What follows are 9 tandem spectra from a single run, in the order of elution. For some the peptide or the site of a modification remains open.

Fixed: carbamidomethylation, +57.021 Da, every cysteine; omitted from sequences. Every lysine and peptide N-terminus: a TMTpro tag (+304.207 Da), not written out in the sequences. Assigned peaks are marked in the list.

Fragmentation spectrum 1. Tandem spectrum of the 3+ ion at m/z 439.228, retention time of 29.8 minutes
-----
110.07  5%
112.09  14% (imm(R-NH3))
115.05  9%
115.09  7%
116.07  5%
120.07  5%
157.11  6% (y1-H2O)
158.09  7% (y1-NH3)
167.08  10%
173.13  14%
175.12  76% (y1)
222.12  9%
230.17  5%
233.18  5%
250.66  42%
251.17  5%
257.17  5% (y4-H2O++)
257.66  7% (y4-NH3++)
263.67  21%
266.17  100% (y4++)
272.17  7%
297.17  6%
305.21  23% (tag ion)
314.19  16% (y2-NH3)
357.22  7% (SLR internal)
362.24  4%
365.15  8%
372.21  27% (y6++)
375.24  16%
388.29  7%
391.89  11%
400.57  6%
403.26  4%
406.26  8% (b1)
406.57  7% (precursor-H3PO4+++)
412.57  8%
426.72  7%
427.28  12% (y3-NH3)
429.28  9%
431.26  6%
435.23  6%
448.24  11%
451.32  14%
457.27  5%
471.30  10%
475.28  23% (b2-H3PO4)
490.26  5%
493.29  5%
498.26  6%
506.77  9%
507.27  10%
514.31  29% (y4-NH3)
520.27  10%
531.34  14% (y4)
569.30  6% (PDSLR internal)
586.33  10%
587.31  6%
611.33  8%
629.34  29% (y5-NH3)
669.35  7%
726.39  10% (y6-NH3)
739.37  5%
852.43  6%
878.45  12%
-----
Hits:
- TS(+79.97)PDSLRR 98%
Precursor neutral mass: 1314.662 Da

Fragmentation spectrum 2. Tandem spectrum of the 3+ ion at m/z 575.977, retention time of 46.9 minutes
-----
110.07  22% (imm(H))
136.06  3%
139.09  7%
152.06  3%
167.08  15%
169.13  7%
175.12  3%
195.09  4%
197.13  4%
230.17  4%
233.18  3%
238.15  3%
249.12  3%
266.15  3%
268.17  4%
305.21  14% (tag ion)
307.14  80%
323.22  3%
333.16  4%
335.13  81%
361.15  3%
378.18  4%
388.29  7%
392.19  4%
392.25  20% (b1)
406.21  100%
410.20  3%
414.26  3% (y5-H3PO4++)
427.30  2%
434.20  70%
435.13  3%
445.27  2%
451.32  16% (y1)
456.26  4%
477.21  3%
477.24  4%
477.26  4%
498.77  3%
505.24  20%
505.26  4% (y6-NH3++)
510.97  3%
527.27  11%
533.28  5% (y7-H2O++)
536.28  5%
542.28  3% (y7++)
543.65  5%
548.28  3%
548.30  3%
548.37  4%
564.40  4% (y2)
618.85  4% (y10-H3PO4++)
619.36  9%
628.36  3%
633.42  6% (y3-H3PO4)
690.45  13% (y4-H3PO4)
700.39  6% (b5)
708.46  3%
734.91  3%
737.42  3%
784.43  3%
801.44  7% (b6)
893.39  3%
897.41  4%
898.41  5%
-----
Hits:
- SPPGGTHGS(+79.97)LK 99%
Precursor neutral mass: 1724.909 Da

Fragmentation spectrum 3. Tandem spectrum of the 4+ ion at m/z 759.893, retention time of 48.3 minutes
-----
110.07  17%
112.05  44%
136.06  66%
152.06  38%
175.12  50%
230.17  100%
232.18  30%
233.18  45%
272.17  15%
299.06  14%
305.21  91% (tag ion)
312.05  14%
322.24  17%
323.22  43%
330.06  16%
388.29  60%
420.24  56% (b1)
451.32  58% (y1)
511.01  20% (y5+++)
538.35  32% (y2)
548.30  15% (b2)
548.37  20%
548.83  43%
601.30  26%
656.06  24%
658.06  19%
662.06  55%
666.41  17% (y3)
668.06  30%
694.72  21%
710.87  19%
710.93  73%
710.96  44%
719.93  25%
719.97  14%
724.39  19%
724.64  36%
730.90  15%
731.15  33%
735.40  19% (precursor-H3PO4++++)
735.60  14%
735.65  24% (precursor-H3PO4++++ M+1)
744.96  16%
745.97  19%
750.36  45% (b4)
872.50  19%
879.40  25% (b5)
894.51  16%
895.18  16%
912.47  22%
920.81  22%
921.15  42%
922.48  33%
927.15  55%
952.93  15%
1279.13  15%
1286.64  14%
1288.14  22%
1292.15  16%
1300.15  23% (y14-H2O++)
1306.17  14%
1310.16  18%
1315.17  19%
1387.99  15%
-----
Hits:
- DQSDETS(+79.97)EDDKKQSK 65%
- DQSDET(+79.97)SEDDKKQSK 30%
The doubt is over which residue is modified.
Precursor neutral mass: 3035.543 Da

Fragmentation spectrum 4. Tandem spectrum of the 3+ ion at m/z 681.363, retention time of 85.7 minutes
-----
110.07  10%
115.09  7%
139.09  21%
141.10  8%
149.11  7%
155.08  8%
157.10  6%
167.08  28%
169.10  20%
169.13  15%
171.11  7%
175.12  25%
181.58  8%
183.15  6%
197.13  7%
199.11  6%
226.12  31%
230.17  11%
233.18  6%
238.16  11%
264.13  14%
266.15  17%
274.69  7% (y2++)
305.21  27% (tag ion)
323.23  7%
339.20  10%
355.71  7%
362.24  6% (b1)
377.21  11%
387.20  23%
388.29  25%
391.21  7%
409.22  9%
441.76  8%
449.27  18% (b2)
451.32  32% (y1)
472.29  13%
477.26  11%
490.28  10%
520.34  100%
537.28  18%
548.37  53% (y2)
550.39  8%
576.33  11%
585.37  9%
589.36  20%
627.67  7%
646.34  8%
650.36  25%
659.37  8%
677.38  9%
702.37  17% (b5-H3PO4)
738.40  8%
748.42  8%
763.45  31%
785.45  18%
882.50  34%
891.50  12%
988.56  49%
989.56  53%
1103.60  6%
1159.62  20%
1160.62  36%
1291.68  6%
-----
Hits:
- GSPSS(+79.97)PAGSTPAIPK 45%
- GSPSSPAGST(+79.97)PAIPK 25%
- GSPS(+79.97)SPAGSTPAIPK 10%
- GSPSSPAGS(+79.97)TPAIPK 5%
The doubt is over which residue is modified.
Precursor neutral mass: 2041.067 Da

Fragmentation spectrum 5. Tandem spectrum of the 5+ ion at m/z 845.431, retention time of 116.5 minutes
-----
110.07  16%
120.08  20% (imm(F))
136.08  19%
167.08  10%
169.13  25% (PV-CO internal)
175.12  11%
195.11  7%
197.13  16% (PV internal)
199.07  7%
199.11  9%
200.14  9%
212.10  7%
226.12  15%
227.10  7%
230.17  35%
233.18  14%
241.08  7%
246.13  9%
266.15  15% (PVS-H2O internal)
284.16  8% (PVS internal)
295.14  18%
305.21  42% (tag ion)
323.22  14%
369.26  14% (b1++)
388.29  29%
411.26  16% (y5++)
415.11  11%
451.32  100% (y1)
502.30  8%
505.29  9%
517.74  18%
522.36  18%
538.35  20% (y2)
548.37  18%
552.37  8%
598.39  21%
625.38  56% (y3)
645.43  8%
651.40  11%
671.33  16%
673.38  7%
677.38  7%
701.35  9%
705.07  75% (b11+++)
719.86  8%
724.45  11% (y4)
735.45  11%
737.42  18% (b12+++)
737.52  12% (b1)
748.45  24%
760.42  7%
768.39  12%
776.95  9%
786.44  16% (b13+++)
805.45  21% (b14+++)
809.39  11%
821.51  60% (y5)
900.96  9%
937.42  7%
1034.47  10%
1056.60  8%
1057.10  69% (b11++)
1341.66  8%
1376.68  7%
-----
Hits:
- KPKVEEESTGDPFGFDSDDES(+79.97)LPVSSK 45%
- KPKVEEESTGDPFGFDS(+79.97)DDESLPVSSK 40%
The doubt is over which residue is modified.
Precursor neutral mass: 4222.119 Da

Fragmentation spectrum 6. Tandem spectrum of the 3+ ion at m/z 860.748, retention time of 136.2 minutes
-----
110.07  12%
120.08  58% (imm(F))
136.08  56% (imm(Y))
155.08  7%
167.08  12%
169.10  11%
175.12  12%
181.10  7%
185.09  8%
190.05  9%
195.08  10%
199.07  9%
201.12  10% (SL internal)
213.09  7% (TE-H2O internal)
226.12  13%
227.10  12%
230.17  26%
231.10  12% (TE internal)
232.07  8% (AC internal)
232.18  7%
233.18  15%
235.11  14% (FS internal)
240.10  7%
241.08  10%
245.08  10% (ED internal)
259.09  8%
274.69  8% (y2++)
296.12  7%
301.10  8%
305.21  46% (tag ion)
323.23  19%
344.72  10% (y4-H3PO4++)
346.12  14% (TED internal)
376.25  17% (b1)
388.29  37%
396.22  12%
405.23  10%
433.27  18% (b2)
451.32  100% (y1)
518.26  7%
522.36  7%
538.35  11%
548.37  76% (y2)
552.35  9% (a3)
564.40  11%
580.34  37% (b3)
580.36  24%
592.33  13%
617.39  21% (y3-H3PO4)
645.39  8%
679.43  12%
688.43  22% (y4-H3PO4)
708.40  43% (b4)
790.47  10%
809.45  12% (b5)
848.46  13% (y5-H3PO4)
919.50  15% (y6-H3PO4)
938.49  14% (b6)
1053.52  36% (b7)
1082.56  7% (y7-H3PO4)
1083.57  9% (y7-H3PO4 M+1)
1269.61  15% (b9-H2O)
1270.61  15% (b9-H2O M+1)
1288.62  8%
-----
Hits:
- AGFQTEDFSLYACAS(+79.97)PK 99%
Precursor neutral mass: 2579.222 Da

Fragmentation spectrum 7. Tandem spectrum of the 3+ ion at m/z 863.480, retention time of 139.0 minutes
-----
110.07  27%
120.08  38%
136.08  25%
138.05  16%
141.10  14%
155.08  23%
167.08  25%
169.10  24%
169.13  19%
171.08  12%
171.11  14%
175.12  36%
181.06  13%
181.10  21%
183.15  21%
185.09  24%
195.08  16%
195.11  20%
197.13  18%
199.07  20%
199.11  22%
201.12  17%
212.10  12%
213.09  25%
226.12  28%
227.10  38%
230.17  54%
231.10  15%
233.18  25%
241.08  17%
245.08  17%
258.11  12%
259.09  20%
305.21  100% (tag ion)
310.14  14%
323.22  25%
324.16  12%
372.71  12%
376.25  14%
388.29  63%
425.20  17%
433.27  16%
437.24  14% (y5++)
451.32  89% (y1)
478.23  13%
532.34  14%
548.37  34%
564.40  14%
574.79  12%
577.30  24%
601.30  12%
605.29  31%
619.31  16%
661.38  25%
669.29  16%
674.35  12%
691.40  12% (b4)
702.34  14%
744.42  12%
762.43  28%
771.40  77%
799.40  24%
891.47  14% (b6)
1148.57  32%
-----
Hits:
- GSLEEAEAERLLLIAT(+79.97)GK 55%
- GSLEAEEAERLLLIAT(+79.97)GK 5%
The peaks leave doubt about the order of one residue pair.
Precursor neutral mass: 2587.418 Da

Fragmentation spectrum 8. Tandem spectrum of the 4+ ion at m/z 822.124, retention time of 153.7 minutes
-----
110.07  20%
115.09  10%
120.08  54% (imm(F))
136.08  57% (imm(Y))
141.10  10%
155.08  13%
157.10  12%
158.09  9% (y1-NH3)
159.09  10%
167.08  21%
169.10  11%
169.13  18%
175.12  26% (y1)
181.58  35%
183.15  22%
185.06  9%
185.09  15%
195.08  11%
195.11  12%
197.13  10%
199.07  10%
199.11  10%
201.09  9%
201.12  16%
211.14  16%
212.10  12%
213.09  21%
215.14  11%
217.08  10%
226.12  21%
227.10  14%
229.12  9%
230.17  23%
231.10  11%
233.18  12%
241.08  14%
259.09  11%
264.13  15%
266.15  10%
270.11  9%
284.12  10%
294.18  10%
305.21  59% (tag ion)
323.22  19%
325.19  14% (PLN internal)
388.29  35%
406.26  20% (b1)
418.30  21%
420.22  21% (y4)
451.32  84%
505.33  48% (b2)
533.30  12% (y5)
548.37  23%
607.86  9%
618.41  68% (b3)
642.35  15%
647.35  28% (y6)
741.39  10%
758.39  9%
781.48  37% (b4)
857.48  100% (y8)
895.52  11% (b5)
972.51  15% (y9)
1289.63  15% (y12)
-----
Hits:
- TVLYNDDS(+79.97)DNDNFVSTEDPLNLGTSR 85%
Precursor neutral mass: 3284.467 Da

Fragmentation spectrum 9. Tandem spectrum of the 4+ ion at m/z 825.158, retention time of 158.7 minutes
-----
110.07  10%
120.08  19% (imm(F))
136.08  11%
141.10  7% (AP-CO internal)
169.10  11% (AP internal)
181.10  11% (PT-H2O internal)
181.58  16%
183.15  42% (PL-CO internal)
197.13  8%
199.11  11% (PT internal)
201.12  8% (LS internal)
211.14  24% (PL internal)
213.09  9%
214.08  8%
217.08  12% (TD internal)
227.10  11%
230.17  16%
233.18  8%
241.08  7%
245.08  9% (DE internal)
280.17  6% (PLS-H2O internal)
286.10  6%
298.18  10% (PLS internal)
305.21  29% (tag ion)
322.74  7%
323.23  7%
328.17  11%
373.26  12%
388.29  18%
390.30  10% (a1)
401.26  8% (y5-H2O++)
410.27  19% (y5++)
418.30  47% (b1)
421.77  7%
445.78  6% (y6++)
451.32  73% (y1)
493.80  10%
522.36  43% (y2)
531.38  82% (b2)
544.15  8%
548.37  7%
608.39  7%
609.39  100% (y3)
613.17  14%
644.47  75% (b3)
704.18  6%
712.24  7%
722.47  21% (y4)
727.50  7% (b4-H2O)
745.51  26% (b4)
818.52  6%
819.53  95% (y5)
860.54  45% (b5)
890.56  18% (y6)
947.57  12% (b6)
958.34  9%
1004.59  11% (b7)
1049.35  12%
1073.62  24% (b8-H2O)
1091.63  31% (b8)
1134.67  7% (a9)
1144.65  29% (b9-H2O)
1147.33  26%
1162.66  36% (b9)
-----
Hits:
- LILTDSGSAPTFCS(+79.97)DDEDVAPLSAK 65%
- LILTDSGSAPT(+79.97)FCSDDEDVAPLSAK 35%
The doubt is over which residue is modified.
Precursor neutral mass: 3296.603 Da

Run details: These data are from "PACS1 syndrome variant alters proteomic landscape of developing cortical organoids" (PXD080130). The biological material was derived from Homo sapiens. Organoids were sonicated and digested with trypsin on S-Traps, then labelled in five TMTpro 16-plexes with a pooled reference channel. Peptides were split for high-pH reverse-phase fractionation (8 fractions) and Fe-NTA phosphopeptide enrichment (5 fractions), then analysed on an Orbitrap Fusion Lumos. Experimental condition: material: cortical organoids. Digestion: trypsin. Recorded with HCD fragmentation (instrument: Orbitrap Fusion Lumos).